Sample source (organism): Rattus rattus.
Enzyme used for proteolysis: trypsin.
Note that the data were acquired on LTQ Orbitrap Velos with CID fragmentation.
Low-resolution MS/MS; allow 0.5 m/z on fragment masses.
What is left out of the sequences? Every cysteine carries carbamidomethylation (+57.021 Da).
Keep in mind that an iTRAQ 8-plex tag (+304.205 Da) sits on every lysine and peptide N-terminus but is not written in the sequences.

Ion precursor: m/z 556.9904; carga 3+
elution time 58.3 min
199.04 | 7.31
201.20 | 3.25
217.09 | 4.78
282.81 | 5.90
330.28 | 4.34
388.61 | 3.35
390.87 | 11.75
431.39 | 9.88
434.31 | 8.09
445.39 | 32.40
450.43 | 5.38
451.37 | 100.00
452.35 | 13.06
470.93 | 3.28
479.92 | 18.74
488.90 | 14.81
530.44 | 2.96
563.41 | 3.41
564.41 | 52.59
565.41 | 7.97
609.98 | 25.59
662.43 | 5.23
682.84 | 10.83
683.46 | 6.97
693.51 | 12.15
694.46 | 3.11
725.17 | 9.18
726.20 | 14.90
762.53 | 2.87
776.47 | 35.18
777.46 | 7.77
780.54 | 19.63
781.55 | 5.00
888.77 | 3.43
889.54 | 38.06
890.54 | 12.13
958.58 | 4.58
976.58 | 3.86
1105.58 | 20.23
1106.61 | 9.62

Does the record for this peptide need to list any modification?
No, there is none to report.

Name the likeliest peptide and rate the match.
1) ELDGGISELK (confidence 99%)

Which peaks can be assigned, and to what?
451.37 y1 | 564.41 y2 | 282.81 y2++ | 693.51 y3 | 780.54 y4 | 390.87 y4++ | 434.31 b1 | 662.43 b3 | 776.47 b5 | 889.54 b6 | 445.39 b6++ | 976.58 b7 | 488.90 b7++ | 1105.58 b8 | 609.98 b9++ | 762.53 y4-H2O | 958.58 b7-H2O | 479.92 b7-H2O++ | 452.35 y1 iso1 | 565.41 y2 iso1 | 694.46 y3 iso1 | 777.46 b5 iso1 | 781.55 y4 iso1 | 890.54 b6 iso1 | 1106.61 b8 iso1

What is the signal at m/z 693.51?
m/z 693.51, ion y3, the last 3 residues (ELK), charge 1+.

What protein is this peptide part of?
Spectrin repeat containing nuclear envelope protein 1 (Syne1, A0ABK0LEP2, Rattus norvegicus), residues 6538 to 6547 (not unique: other genes encoding it, 1).